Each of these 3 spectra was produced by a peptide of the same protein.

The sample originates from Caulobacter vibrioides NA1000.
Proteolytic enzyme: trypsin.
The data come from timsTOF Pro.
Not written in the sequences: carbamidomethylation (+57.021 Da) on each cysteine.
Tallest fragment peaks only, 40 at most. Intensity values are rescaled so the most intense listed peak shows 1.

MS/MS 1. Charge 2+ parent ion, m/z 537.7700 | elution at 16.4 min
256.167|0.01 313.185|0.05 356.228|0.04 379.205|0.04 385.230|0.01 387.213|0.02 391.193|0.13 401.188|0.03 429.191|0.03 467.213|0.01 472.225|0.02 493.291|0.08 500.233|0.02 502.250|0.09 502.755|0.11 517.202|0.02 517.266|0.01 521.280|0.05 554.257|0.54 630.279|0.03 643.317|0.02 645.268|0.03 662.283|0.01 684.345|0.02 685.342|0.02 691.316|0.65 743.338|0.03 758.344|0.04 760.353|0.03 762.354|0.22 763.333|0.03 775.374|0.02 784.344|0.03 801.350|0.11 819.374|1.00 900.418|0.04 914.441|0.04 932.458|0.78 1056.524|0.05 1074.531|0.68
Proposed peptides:
#1 AALGAHYTDR (firm)
Fragment assignments:
256.167|0.01(b3) 313.185|0.05(b4) 356.228|0.04(?) 379.205|0.04(?) 385.230|0.01(?) 387.213|0.02(?) 391.193|0.13(y3) 401.188|0.03(y7-H2O++) 429.191|0.03(?) 467.213|0.01(?) 472.225|0.02(?) 493.291|0.08(a6) 500.233|0.02(?) 502.250|0.09(y9++) 502.755|0.11(?) 517.202|0.02(HYTD internal) 517.266|0.01(?) 521.280|0.05(b6) 554.257|0.54(y4) 630.279|0.03(?) 643.317|0.02(?) 645.268|0.03(?) 662.283|0.01(?) 684.345|0.02(b7) 685.342|0.02(?) 691.316|0.65(y5) 743.338|0.03(?) 758.344|0.04(?) 760.353|0.03(?) 762.354|0.22(y6) 763.333|0.03(?) 775.374|0.02(?) 784.344|0.03(?) 801.350|0.11(?) 819.374|1.00(y7) 900.418|0.04(b9) 914.441|0.04(y8-H2O) 932.458|0.78(y8) 1056.524|0.05(?) 1074.531|0.68(parent)

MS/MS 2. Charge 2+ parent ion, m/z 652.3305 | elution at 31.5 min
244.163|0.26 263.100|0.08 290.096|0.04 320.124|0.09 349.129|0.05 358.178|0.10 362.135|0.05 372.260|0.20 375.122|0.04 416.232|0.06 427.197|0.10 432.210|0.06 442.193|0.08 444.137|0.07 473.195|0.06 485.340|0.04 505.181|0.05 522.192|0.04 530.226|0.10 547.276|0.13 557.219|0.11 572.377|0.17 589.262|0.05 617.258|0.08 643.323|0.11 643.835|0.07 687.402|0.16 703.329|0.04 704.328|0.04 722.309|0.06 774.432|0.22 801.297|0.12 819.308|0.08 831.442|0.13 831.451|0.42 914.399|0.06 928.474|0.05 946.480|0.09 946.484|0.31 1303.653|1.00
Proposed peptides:
#1 [Gln->pyro-Glu]-QVFDGSDSLKPK (firm)
Fragment assignments:
244.163|0.26(y2) 263.100|0.08(FD internal) 290.096|0.04(SDS internal) 320.124|0.09(FDG internal) 349.129|0.05(?) 358.178|0.10(b3) 362.135|0.05(?) 372.260|0.20(y3) 375.122|0.04(?) 416.232|0.06(y8++) 427.197|0.10(?) 432.210|0.06(?) 442.193|0.08(?) 444.137|0.07(?) 473.195|0.06(b4) 485.340|0.04(y4) 505.181|0.05(?) 522.192|0.04(?) 530.226|0.10(b5) 547.276|0.13(y10++) 557.219|0.11(?) 572.377|0.17(y5) 589.262|0.05(a6) 617.258|0.08(b6) 643.323|0.11(parent-H2O++) 643.835|0.07(?) 687.402|0.16(y6) 703.329|0.04(?) 704.328|0.04(?) 722.309|0.06(?) 774.432|0.22(y7) 801.297|0.12(b8-H2O) 819.308|0.08(b8) 831.442|0.13(?) 831.451|0.42(y8) 914.399|0.06(b9-H2O) 928.474|0.05(y9-H2O) 946.480|0.09(?) 946.484|0.31(y9) 1303.653|1.00(parent)

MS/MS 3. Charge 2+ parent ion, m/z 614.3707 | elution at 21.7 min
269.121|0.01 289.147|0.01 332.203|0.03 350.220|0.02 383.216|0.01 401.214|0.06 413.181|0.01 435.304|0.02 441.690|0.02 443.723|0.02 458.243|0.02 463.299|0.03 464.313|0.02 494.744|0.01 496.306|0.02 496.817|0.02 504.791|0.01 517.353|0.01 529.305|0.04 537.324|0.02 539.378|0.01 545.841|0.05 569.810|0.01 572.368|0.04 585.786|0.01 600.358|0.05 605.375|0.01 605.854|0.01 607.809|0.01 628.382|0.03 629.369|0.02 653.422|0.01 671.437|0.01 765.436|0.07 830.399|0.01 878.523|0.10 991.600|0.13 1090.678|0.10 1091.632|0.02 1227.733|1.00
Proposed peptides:
#1 HVLLHVKPER (firm)
Fragment assignments:
269.121|0.01(?) 289.147|0.01(?) 332.203|0.03(b3-H2O) 350.220|0.02(b3) 383.216|0.01(y6++) 401.214|0.06(y3) 413.181|0.01(?) 435.304|0.02(?) 441.690|0.02(?) 443.723|0.02(?) 458.243|0.02(?) 463.299|0.03(b4) 464.313|0.02(?) 494.744|0.01(?) 496.306|0.02(y8++) 496.817|0.02(?) 504.791|0.01(?) 517.353|0.01(?) 529.305|0.04(y4) 537.324|0.02(y9-NH3++) 539.378|0.01(?) 545.841|0.05(y9++) 569.810|0.01(?) 572.368|0.04(a5) 585.786|0.01(?) 600.358|0.05(b5) 605.375|0.01(parent-H2O++) 605.854|0.01(parent-NH3++) 607.809|0.01(?) 628.382|0.03(y5) 629.369|0.02(?) 653.422|0.01(?) 671.437|0.01(?) 765.436|0.07(y6) 830.399|0.01(?) 878.523|0.10(y7) 991.600|0.13(y8) 1090.678|0.10(y9) 1091.632|0.02(?) 1227.733|1.00(parent)

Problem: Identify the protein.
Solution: site-specific DNA-methyltransferase (adenine-specific) (CCNA_00869, A0A0H3C6H9).

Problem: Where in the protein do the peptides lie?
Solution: QVFDGSDSLKPK (142-153), AALGAHYTDR (301-310), HVLLHVKPER (744-753).

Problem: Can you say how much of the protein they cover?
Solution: Coverage by residue: 32 of 985 (3%).